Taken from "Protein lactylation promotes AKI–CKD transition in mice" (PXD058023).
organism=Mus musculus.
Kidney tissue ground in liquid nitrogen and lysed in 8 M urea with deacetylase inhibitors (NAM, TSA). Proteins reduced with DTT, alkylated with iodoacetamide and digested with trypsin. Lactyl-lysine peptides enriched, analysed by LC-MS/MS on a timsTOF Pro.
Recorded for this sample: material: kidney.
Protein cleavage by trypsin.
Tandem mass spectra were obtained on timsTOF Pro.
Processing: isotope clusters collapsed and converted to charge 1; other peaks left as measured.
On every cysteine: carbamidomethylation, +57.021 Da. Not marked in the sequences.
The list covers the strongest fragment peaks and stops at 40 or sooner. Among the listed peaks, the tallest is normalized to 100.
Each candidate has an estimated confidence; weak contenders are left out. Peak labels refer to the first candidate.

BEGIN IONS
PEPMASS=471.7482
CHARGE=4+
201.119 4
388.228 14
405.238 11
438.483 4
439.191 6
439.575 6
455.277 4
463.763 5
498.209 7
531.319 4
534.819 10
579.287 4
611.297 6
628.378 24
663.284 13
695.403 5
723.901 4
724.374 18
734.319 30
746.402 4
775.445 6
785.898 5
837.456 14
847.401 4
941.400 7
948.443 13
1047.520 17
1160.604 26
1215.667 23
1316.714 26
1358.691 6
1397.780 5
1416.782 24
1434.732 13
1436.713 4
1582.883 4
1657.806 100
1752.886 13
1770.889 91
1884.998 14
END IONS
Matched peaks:
439.191 → y4
663.284 → y6 +SH
734.319 → y7 +A
847.401 → y8 +L
948.443 → y9 +T
1047.520 → y10 +V
1160.604 → y11 +L
785.898 → y14++ +HCL
1657.806 → y15 +S
1770.889 → y16 +L
611.297 → b5
724.374 → b6 +L
837.456 → b7 +L
1752.886 → y16-H2O
498.209 → int(LSHC)
Hits:
  LLSHCLLVTLASHHPAD 99%
Chemical formula: C83H134N24O24S | Monoisotopic mass: 1882.9724 Da | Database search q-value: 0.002